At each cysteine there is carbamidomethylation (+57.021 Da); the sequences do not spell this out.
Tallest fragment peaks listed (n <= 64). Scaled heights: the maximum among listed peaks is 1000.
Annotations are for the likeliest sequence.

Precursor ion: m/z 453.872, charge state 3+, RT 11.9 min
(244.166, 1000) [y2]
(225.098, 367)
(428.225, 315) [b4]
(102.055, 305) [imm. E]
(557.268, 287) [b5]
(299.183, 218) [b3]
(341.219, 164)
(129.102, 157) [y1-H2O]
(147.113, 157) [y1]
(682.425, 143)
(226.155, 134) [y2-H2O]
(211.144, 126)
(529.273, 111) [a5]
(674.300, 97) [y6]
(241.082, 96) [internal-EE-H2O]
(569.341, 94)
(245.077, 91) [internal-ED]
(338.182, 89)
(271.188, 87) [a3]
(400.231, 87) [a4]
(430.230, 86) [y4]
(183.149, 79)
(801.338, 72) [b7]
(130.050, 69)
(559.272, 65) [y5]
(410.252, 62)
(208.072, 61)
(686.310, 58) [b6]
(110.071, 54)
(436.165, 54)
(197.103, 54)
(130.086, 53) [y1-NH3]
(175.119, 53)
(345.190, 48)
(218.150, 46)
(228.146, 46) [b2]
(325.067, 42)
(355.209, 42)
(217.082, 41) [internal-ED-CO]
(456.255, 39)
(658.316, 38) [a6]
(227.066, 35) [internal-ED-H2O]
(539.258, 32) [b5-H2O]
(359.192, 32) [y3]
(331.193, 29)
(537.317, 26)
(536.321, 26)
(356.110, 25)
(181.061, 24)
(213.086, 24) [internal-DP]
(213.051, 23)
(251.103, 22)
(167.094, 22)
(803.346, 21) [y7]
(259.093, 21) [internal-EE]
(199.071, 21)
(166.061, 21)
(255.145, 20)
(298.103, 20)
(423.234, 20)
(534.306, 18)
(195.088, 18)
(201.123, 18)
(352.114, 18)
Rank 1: RAAEEEDEADPK - near certain
Bond coverage: 10 of 11
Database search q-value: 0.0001
Measured neutral mass: 1358.594 Da

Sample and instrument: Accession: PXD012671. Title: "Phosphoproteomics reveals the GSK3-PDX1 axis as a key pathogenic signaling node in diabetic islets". Organisms in this study: Homo sapiens and Mus musculus. Digestion was done with trypsin. Instrument used: Q Exactive. Fragmentation used: HCD.